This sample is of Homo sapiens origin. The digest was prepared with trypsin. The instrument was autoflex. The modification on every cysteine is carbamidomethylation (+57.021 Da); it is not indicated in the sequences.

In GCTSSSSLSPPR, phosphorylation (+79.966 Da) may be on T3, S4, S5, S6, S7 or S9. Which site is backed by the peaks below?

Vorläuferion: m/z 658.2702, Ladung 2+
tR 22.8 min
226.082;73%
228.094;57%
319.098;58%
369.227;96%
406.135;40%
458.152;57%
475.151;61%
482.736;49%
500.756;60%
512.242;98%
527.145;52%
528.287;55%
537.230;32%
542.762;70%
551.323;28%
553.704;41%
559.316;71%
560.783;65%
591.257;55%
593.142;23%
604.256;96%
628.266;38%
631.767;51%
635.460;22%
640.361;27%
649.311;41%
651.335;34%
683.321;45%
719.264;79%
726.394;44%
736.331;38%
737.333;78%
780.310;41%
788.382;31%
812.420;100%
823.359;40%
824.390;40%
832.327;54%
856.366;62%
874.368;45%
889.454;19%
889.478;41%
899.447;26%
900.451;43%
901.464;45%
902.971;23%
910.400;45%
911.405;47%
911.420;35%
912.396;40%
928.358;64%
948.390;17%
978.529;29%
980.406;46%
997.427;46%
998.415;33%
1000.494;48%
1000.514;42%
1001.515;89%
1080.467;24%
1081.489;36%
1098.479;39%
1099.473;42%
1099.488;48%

Supporting ion data: y5 at 649.311 and b8 at 780.310. Fit: S9, not S7. y5 at 649.311, y6 at 736.331 and b8 at 780.310 will fit S9 but will not fit S6. S9 fits y5 at 649.311, b8 at 780.310 and y7 at 823.359; the alternative, S5, fails to. So it is S9: GCTSSSSLS(ph)PPR.

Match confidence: firm, 98%
Explained peaks: y8-H3PO4 at 812.420, y3 at 369.227, b5-H2O at 475.151, y10-H3PO4++ at 500.756, y10 M+1 at 1099.488, y8 M+1 at 911.405, y9 at 997.427, y9-NH3 at 980.406, y8 at 910.400, y10-H3PO4 at 1000.514, y10 M+1 at 1099.473, y5 at 649.311, b8 at 780.310, b4 at 406.135, y7 at 823.359, y10 at 1098.479, y6 at 736.331, y5-H3PO4 at 551.323, y9-H3PO4 at 899.447, y10-H2O at 1080.467